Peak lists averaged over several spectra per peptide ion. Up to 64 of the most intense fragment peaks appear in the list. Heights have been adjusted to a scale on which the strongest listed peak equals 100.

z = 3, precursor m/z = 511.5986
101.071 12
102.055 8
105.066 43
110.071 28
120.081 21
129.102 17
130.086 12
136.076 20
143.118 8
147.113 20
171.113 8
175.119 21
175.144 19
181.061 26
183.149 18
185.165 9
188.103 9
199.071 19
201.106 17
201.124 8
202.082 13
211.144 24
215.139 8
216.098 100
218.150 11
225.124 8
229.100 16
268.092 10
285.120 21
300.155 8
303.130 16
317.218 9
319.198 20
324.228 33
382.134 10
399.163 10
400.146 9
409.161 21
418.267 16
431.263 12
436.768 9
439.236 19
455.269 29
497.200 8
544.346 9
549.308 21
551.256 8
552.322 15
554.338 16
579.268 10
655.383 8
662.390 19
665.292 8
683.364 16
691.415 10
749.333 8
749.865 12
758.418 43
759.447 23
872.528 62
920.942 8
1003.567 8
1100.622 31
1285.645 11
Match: SQSNPM[+15.9949]PIIMVTAK
Confidence in the match: 95%
Alternative assignments: none found
Monoisotopic mass: 1531.7738 Da
Protein match: DNA-binding dual transcriptional regulator OmpR (ompR, P0AA16)
Taxon: Escherichia coli
Order not shown by the fragments: S1-Q2, N4-M6, P7-I8
Labelled peaks: 216.098 b(2), 872.528 y(8), 324.228 internal PII, 455.269 internal PIIM, 549.308 y(5), 285.120 b(3)-18, 147.113 y(1), 319.198 y(3), 199.071 b(2)-17, 662.390 y(6), 129.102 y(1)-18, 303.130 b(3), 554.338 internal PIIMV, 418.267 y(4), 130.086 y(1)-17, 101.071 imm Q, 218.150 y(2), 399.163 b(4)-18, 400.146 b(4)-17, 436.768 y(8)^2, 188.103 a(2), 655.383 internal PIIMVT, 497.200 b(5)-17, 201.124 y(2)-17

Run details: Organism: Escherichia coli. MS/MS fragmentation: HCD.